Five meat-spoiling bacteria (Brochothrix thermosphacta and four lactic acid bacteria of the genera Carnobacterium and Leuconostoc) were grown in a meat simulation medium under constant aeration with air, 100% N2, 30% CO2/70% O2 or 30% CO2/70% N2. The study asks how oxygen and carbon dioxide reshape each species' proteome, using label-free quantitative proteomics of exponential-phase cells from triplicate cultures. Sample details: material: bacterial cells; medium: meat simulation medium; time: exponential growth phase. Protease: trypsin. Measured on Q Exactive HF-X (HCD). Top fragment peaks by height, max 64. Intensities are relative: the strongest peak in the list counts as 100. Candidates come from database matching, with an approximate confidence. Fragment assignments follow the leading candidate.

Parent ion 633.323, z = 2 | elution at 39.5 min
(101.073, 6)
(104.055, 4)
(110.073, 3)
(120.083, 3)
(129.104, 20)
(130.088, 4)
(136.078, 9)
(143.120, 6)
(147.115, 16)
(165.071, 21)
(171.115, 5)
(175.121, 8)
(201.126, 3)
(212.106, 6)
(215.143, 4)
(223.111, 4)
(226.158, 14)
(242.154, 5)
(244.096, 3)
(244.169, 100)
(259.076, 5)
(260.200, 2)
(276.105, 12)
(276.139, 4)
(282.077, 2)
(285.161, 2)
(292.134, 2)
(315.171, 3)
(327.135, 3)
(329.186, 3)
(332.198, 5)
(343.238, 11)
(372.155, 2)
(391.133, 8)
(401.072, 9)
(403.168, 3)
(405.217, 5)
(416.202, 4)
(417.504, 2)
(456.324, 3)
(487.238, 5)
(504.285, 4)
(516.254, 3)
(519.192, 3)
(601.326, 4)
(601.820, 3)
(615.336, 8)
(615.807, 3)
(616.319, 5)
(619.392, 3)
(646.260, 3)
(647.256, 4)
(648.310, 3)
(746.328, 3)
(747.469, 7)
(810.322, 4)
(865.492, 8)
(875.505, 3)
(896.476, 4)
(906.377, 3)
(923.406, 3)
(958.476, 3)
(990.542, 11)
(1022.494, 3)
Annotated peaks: y1 (147.115); y2 (244.169); y3 (343.238); y4 (456.324); y5 (619.392); y8 (875.505); y9 (990.542); b2 (276.105); b3 (391.133); b4 (519.192); b6 (647.256); b7 (810.322); b8 (923.406); y1-H2O (129.104); y1-NH3 (130.088); y2-H2O (226.158); b2-CH4SO (212.106); b2-NH3 (259.076); b3-CH4SO (327.135); b8-NH3 (906.377); b9-CH4SO (958.476); p-CH4SO++ (601.326); internal-QD (244.096); internal-GAY (292.134); internal-QDQ (372.155); internal-GAYL (405.217); imm(Q) (101.073); imm(M) (104.055); imm(Y) (136.078)
Peptide call: M(ox)QDQGAYLVPK - 99%
Modifications: oxidation on M1
Theoretical neutral mass: 1264.6122 Da
Share of listed intensity explained: 63%
Cleavages seen: 8 of 10
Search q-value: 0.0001
Organism: Leuconostoc gelidum
Residues whose order the peaks leave open: M1-Q2, G5-A6